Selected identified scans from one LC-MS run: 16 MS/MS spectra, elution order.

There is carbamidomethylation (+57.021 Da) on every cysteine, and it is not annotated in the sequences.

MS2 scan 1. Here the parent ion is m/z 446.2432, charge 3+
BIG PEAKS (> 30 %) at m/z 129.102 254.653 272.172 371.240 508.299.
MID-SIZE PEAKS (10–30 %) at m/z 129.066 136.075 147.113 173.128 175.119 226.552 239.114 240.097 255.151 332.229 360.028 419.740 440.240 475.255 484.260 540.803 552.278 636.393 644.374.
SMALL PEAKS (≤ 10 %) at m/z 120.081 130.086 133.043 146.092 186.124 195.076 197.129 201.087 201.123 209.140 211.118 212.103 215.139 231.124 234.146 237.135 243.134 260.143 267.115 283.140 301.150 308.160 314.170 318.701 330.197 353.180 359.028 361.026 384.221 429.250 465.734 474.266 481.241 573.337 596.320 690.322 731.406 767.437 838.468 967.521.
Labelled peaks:
y1: 175.119
y3++: 186.124
internal-VP: 197.129
internal-EA: 201.087
internal-HV-CO: 209.140
internal-IE-CO: 215.139
internal-HV: 237.135
b2-H2O: 239.114
b2-NH3: 240.097
internal-IE: 243.134
y4++: 254.653
internal-MK: 260.143
y2: 272.172
internal-IEA: 314.170
y5++: 318.701
b3-NH3: 353.180
y3: 371.240
y6++: 384.221
y7++: 419.740
prec-H2O+++: 440.240
y8-H2O++: 475.255
b4-H2O: 481.241
y8++: 484.260
y4: 508.299
y9++: 540.803
b5-H2O: 552.278
y10-NH3++: 596.320
y5: 636.393
y6: 767.437
y7: 838.468
y8: 967.521
Putative peptide: QQIEAMKHVPR 0.99

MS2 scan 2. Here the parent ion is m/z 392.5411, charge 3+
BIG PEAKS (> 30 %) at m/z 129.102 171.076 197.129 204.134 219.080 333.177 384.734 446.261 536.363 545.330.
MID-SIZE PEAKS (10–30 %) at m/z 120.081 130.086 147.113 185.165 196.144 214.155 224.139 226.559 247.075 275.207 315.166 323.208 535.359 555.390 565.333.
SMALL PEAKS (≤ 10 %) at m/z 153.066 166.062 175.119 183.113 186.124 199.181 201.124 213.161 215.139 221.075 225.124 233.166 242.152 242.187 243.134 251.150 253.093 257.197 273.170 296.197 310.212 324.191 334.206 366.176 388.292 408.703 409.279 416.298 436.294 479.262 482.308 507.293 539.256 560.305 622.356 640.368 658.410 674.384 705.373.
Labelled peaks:
y1-H2O: 129.102
y1-NH3: 130.086
y1: 147.113
a2: 201.124
b3-H2O: 324.191
y6-H2O++: 408.703
y5: 705.373
Putative peptide: EVLEICREK 0.85

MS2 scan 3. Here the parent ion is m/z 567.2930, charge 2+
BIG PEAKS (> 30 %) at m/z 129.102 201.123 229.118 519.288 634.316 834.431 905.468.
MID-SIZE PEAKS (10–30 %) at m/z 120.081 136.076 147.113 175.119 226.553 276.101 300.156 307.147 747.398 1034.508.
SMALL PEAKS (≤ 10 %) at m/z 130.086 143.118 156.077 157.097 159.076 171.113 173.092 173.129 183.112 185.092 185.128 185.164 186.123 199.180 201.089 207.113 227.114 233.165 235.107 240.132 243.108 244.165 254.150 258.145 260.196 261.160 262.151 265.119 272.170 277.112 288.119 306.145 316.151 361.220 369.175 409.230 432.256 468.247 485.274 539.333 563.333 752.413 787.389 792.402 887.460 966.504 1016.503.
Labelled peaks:
internal-AV-CO: 143.118
internal-AS: 159.076
internal-AV: 171.113
y1: 175.119
a2: 201.123
b2: 229.118
internal-SAV-H2O: 240.132
internal-SAV: 258.145
y2: 262.151
internal-EAS: 288.119
b3: 300.156
internal-SLD: 316.151
y3: 361.220
b4-H2O: 369.175
y4: 432.256
y5: 519.288
y6: 634.316
y7: 747.398
y8: 834.431
y9-H2O: 887.460
y9: 905.468
y10-H2O: 1016.503
y10: 1034.508
Putative peptide: VEASLDSAVSR 0.99

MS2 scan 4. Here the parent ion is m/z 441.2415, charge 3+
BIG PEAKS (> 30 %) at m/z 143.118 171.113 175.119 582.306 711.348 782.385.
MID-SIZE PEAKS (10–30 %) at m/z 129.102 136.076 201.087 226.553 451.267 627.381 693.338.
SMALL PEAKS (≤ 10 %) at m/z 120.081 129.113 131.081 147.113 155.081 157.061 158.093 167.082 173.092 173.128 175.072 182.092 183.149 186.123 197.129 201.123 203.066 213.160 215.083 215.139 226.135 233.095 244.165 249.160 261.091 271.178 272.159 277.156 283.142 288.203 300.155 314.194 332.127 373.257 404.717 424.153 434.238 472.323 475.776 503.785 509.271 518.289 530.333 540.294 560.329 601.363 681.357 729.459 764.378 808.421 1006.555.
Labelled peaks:
imm(R): 129.113
imm(Y): 136.076
y1-NH3: 158.093
a2: 175.072
y1: 175.119
b2: 203.066
y3: 373.257
y4: 472.323
y9++: 503.785
y10++: 560.329
y5: 601.363
y6: 729.459
y9: 1006.555
Putative peptide: SDLGGYKEVVVR 0.90
Likely co-fragmented peptide: VAEMYLR, 2+, precursor 441.23. Ions: b2 171.113, y2 288.203, b3 300.155, y3 451.267, y4 582.306, y5 711.348, y6 782.385

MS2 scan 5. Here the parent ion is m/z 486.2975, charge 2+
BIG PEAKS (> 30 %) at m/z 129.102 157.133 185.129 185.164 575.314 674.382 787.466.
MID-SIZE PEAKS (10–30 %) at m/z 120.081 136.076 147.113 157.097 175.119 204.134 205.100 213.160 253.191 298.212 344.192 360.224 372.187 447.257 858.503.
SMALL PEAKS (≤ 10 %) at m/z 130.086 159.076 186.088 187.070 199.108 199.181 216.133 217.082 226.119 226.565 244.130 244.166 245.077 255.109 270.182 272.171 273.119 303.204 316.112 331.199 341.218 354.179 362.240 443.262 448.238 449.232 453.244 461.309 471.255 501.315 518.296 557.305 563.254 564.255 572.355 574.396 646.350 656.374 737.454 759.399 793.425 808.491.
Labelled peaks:
y1-H2O: 129.102
y1-NH3: 130.086
y1: 147.113
internal-VG: 157.097
a2: 157.133
internal-AS: 159.076
b2: 185.129
internal-IV-CO: 185.164
y2: 204.134
internal-IV: 213.160
internal-SGV-H2O: 226.119
internal-SGV: 244.130
internal-IVG: 270.182
internal-GASG: 273.119
b3: 298.212
y3: 303.204
internal-AIVG: 341.218
y4: 360.224
y5: 447.257
y6: 518.296
y7-H2O: 557.305
y7: 575.314
y8-H2O: 656.374
y8: 674.382
y9: 787.466
y10: 858.503
Putative peptide: IAIVGASGVGK 0.99

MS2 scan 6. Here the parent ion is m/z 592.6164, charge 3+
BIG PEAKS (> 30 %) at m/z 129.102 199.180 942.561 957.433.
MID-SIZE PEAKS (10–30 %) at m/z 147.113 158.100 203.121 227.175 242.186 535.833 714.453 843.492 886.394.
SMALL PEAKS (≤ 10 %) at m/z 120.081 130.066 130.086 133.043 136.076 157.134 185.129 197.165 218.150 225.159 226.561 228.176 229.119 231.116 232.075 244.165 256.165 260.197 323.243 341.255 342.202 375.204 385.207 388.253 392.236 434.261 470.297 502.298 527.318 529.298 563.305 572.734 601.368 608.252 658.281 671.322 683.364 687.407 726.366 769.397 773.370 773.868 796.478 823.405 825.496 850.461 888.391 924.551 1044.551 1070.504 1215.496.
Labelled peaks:
imm(F): 120.081
y1-H2O: 129.102
y1-NH3: 130.086
imm(C(cam)): 133.043
imm(Y): 136.076
y1: 147.113
a2: 203.121
y2: 218.150
b2: 231.116
y12++: 671.322
y7: 687.407
y14++: 773.370
y14++ isotope: 773.868
y8: 850.461
y10: 1044.551
Putative peptide: MVGFCHGHYGVEALAK 0.90
Likely co-fragmented peptide: ILACYESSLK, 2+, precursor 592.31. Ions: b2 227.175, y2 260.197, y4 434.261, y5 563.305, y6 726.366, y7 886.394, y8 957.433

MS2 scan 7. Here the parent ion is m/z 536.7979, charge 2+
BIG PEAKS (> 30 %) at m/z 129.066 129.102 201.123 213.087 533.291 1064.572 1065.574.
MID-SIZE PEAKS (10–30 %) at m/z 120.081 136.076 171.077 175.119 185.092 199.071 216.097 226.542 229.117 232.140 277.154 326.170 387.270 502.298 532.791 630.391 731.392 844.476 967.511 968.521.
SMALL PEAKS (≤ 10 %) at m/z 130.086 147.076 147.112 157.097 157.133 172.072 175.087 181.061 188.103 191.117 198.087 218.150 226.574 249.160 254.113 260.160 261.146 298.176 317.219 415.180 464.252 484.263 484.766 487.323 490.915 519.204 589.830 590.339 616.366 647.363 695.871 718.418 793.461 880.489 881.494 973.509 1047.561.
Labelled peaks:
y1-H2O: 129.102
y1-NH3: 130.086
y1: 147.112
a2: 201.123
y2: 218.150
b2: 229.117
y3: 317.219
y5: 487.323
y6: 616.366
y7: 731.392
y8: 844.476
y9: 973.509
Putative peptide: VELDEGLVAK 0.90

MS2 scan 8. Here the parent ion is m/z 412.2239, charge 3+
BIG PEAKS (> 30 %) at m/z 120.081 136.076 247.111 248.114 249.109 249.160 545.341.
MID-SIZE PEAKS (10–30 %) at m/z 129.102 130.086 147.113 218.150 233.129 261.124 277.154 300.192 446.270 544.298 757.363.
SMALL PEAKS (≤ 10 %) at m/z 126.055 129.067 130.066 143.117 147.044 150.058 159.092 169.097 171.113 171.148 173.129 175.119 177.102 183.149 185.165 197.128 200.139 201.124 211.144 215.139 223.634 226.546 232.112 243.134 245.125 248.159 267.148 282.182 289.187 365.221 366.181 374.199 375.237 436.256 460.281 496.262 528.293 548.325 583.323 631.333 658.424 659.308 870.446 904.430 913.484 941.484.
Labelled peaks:
imm(F): 120.081
y1-H2O: 129.102
y1-NH3: 130.086
y1: 147.113
imm(W): 159.092
a2: 177.102
y2-H2O: 200.139
y2-NH3: 201.124
y2: 218.150
y4: 460.281
y9++: 544.298
b7: 904.430
Putative peptide: FGERWVEIAK 0.99

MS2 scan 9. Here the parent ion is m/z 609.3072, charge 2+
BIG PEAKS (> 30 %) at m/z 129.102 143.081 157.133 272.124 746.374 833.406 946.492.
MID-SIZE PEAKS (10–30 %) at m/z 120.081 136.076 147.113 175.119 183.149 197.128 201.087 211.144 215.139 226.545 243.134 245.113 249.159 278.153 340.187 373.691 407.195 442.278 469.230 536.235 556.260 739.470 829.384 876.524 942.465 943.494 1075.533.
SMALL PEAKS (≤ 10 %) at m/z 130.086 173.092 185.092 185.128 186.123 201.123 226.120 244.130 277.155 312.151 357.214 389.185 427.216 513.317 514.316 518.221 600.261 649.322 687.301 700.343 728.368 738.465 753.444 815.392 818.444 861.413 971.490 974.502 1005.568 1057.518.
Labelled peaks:
y1-H2O: 129.102
y1-NH3: 130.086
b2: 143.081
y1: 147.113
internal-AE-CO: 173.092
internal-PL-CO: 183.149
internal-SP: 185.092
internal-AE: 201.087
internal-IS: 201.123
internal-PL: 211.144
internal-EI-CO: 215.139
internal-EI: 243.134
a3: 244.130
b3: 272.124
y2: 278.153
internal-PLE: 340.187
y6++: 373.691
y3-H2O: 389.185
y3: 407.195
internal-EISP: 427.216
internal-PLEE: 469.230
y4: 536.235
y5: 649.322
y6-H2O: 728.368
y6: 746.374
y7-H2O: 815.392
y7: 833.406
y8: 946.492
y9-H2O: 1057.518
y9: 1075.533
Putative peptide: AAEISPLEEMK 0.99

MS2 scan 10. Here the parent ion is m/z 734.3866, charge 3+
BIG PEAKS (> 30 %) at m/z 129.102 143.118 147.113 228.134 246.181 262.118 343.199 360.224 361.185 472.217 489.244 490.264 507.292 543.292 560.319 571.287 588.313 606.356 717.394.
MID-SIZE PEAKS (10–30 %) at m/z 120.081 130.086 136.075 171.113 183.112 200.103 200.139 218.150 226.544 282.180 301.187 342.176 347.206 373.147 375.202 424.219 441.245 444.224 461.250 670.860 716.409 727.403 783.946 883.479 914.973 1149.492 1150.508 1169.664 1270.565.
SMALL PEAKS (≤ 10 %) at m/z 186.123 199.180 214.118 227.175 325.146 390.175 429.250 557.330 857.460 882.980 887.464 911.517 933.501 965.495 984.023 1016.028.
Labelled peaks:
y1-H2O: 129.102
y1-NH3: 130.086
a2: 143.118
y1: 147.113
b2: 171.113
y2-H2O: 200.139
y2: 218.150
y5: 557.330
y13++: 670.860
y14++: 727.403
y15++: 783.946
y16++: 857.460
y17-CH4SO++: 882.980
y17-CH4SO++ isotope: 883.479
y9: 911.517
y17++: 914.973
y18-CH4SO++: 933.501
y18++: 965.495
y19-CH4SO++: 984.023
y19++: 1016.028
Putative peptide: GITTDM[+15.9949]IIEGSRPSGLPELAK 0.90

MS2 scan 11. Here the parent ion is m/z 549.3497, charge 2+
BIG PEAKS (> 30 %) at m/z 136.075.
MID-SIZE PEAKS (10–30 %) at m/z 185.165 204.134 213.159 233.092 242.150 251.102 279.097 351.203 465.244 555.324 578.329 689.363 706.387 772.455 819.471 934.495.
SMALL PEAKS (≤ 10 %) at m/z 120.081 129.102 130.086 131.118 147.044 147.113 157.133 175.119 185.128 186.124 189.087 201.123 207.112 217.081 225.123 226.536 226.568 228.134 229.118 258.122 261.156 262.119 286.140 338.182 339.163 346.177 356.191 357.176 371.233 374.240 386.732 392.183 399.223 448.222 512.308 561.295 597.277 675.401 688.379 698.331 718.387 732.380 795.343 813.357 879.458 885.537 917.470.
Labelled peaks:
y1-H2O: 129.102
y1-NH3: 130.086
y1: 147.113
a2: 185.165
b2: 213.159
y2: 261.156
y3: 374.240
y7++: 386.732
y6: 675.401
y7: 772.455
y8: 885.537
Putative peptide: IVIPSTILNK 0.90
Likely co-fragmented peptide: YDIQLNFGK, 2+, precursor 549.28. Ions: y2 204.134, b2 279.097, y3 351.203, b3 392.183, y4 465.244, y5 578.329, y6 706.387, y7 819.471, y8 934.495

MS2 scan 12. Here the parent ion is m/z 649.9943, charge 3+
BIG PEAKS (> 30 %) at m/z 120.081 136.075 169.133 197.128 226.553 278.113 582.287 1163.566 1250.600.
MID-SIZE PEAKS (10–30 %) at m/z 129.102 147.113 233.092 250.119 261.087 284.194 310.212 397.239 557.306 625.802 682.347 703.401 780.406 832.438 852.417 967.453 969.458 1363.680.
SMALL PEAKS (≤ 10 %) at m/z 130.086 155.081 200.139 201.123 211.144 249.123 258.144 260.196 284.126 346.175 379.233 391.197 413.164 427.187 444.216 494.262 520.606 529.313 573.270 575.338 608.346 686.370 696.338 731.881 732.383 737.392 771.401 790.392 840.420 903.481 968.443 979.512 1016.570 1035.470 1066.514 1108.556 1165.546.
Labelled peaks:
imm(F): 120.081
y1-H2O: 129.102
y1-NH3: 130.086
y1: 147.113
b2: 258.144
y2: 260.196
b3: 444.216
a4: 529.313
b4: 557.306
y5: 575.338
y6-NH3: 686.370
y12++: 696.338
y6: 703.401
y7: 832.438
b7: 840.420
b8: 969.458
y8: 979.512
y9: 1108.556
Putative peptide: KEWIPGEEFEQSDLIK 0.99

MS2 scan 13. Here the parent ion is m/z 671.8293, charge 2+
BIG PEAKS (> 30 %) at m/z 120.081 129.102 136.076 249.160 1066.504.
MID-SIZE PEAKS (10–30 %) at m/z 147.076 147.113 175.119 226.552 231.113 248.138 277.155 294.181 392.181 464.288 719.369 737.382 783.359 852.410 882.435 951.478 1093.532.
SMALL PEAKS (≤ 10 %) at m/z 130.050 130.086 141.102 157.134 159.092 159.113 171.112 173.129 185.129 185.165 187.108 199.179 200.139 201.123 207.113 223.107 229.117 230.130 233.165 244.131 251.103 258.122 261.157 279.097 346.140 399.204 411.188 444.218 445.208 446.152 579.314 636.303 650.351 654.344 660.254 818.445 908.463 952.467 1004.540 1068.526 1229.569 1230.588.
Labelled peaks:
imm(F): 120.081
y1-H2O: 129.102
y1-NH3: 130.086
imm(Y): 136.076
y1: 147.113
internal-GI: 171.112
internal-IF-CO: 233.165
a2: 249.160
internal-YD-CO: 251.103
internal-IF: 261.157
b2: 277.155
internal-YD: 279.097
y2: 294.181
b3: 392.181
y4: 464.288
y5: 579.314
y6: 650.351
y7-H2O: 719.369
y7: 737.382
y8: 852.410
y9: 951.478
y10: 1066.504
y11: 1229.569
Putative peptide: LYDVDSADGIFK 0.99

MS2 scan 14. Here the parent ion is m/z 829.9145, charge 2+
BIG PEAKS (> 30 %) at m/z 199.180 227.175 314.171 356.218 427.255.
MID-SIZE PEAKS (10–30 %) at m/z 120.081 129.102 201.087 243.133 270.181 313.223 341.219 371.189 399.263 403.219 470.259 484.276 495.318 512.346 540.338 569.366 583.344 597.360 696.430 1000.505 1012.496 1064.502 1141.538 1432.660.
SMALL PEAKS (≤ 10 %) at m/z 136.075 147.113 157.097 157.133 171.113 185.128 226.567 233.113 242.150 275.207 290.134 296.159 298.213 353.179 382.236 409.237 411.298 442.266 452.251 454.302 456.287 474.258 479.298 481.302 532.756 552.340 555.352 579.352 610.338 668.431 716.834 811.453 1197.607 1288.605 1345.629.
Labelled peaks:
imm(F): 120.081
y1-H2O: 129.102
y1: 147.113
a2: 199.180
b2: 227.175
y2: 275.207
y4: 479.298
y5: 610.338
y12++: 716.834
y8: 1012.496
y9: 1141.538
y10: 1288.605
y11: 1345.629
y12: 1432.660
Putative peptide: LLSGFECEIMGFKK 0.99

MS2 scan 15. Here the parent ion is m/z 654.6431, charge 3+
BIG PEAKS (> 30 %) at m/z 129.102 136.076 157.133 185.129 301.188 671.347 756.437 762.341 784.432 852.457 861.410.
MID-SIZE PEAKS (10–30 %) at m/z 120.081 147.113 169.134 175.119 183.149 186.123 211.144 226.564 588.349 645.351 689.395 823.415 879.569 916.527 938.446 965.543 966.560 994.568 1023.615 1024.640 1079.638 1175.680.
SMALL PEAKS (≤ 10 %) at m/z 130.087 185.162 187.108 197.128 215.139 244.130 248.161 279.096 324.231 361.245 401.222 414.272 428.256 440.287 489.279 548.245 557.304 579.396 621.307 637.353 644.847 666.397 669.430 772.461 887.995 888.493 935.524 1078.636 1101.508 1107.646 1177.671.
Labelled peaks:
imm(F): 120.081
y1-H2O: 129.102
y1-NH3: 130.087
imm(Y): 136.076
y1: 147.113
y2: 248.161
y3: 361.245
b4: 548.245
y5: 637.353
b6: 762.341
y7: 823.415
b7: 861.410
y8: 938.446
y9: 1101.508
Putative peptide: ERFDVDVYDGEEFLTK 0.99
Likely co-fragmented peptide: ALVGSPIGVVLPGK, 2+, precursor 653.91. Ions: b2 185.129, y3 301.188, y4 414.272, y7 669.430, y9 879.569, y11 1023.615

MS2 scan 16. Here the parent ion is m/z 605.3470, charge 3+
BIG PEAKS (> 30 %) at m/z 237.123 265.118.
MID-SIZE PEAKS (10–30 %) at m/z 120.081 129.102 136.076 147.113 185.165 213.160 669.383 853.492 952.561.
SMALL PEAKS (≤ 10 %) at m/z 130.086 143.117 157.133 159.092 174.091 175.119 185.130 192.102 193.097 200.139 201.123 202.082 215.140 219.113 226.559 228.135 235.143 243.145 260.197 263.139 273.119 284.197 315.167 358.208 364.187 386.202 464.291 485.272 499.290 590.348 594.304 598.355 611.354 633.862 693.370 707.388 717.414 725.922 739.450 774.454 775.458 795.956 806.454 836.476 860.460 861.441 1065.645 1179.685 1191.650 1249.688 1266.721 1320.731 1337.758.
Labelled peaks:
imm(F): 120.081
y1-H2O: 129.102
y1-NH3: 130.086
imm(Y): 136.076
y1: 147.113
internal-LA-CO: 157.133
internal-LA: 185.130
internal-VL-CO: 185.165
internal-NL-CO: 200.139
internal-SN: 202.082
internal-VL: 213.160
internal-NL: 228.135
internal-YV-CO: 235.143
a2: 237.123
internal-NK: 243.145
y2: 260.197
internal-YV: 263.139
b2: 265.118
internal-ASN: 273.119
internal-VLA: 284.197
internal-SNL: 315.167
b3: 364.187
internal-LASN: 386.202
y4: 464.291
y10++: 590.348
y5: 611.354
y11++: 633.862
y12++: 669.383
y13-NH3++: 717.414
y13++: 725.922
y6: 739.450
y14++: 775.458
y7: 853.492
y8: 952.561
y9: 1065.645
y10: 1179.685
y11-NH3: 1249.688
y11: 1266.721
y12-NH3: 1320.731
y12: 1337.758
Putative peptide: TYVLASNLVNKFGFIK 0.99

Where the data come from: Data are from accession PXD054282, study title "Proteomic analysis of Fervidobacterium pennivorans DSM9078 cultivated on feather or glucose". In terms of species, the sample is from Fervidobacterium pennivorans DSM 9078. Experimental condition: strain: DSM 9078; genome: CP003260. Protease used: trypsin. Instrument of acquisition: Orbitrap Exploris 480.